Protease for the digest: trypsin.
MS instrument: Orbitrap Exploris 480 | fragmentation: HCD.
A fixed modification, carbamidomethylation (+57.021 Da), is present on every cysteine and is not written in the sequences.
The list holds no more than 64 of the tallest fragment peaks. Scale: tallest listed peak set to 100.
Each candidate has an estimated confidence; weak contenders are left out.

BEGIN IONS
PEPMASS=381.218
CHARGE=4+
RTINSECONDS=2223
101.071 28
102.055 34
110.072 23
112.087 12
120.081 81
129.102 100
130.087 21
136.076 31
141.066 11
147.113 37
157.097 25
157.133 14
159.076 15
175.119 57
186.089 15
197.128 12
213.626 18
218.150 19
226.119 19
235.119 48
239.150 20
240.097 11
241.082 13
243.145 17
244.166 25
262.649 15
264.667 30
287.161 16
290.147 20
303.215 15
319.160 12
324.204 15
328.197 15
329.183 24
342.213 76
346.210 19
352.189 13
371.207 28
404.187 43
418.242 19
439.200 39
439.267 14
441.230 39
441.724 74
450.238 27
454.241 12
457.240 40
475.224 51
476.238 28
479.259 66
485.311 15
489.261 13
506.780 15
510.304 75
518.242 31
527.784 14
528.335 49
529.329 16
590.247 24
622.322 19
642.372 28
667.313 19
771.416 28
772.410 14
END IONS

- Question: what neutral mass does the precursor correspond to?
  Mass (neutral) 1520.843 Da, computed as (m/z − 1.00728) × 4.

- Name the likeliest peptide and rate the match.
  NKVPALQENPQKR [confident, 99%]

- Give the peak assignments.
  101.071 -> Imm-Q, 102.055 -> Imm-E, 112.087 -> Imm-R-NH3, 175.119 -> y1, 226.119 -> b2-NH3, 243.145 -> b2, 264.667 -> y4^2, 303.215 -> y2, 324.204 -> b3-H2O, 342.213 -> b3, 439.267 -> b4, 441.230 -> y7-H2O^2, 441.724 -> y7-NH3^2, 450.238 -> y7^2, 489.261 -> b9-NH3^2, 506.780 -> y8^2, 510.304 -> b5, 642.372 -> y5, 771.416 -> y6

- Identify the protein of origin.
  Small ribosomal subunit protein uS12 (rpsL, Q1MIE6, Rhizobium johnstonii), residues 19 to 31 (shared; other genes: 1).